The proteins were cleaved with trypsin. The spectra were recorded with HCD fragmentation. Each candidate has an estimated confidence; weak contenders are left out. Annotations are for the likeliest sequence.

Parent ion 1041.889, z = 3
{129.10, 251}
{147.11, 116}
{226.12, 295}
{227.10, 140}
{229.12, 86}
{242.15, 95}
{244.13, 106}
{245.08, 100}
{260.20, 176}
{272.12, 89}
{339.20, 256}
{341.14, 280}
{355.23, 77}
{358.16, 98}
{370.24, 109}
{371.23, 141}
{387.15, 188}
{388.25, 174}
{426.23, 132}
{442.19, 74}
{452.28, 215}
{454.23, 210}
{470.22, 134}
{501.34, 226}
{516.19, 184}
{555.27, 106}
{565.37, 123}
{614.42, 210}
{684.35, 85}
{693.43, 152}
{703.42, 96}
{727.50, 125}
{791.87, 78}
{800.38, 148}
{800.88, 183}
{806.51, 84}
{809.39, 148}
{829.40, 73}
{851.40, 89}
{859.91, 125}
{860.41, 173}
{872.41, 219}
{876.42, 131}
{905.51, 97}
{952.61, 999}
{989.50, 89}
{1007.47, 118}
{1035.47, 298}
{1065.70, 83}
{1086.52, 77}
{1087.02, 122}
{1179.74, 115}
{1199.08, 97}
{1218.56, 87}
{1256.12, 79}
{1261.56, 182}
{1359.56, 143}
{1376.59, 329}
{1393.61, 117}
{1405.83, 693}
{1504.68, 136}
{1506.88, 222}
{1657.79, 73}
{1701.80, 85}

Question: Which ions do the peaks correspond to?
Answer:
y1-H2O 129.10
y1 147.11
PQ internal 226.12
PE internal 227.10
LD internal 229.12
QI internal 242.15
a2 244.13
DE internal 245.08
y2 260.20
b2 272.12
LPQ internal 339.20
PEN internal 341.14
QIL internal 355.23
LDE internal 358.16
y3-H2O 370.24
y3-NH3 371.23
b3 387.15
y3 388.25
TPEN internal 442.19
LPQI internal 452.28
PENL internal 454.23
PEDK internal 470.22
y4 501.34
b4 516.19
PQILL internal 565.37
y5 614.42
PEDKIT internal 684.35
PQILLQ internal 693.43
y12^2 703.42
y6 727.50
b13-H2O^2 800.38
b13-NH3^2 800.88
b13^2 809.39
b14-NH3^2 851.40
b14^2 859.91
b14^2 isotope 860.41
b7 872.41
y8 952.61
a8 1007.47
b8 1035.47
y9 1065.70
b18^2 1086.52
b18^2 isotope 1087.02
y10 1179.74
b20^2 1199.08
b10 1261.56
b11-NH3 1359.56
b11 1376.59
y12 1405.83
b12 1504.68
y13 1506.88
b14-NH3 1701.80

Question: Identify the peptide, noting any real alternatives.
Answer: (carb)-DLDELSRYPEDKITPENLPQILLQLK (confident)